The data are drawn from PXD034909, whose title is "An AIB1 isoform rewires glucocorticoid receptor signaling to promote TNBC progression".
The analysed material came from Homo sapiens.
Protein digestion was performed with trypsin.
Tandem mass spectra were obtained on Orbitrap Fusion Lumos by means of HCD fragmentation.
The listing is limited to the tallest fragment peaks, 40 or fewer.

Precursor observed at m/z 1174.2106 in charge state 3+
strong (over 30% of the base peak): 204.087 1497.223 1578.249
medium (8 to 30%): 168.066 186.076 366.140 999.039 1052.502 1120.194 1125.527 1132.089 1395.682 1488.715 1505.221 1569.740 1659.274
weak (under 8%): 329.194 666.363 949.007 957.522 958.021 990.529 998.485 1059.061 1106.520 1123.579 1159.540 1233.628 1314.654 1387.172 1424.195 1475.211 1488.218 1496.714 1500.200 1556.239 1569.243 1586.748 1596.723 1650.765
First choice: unassigned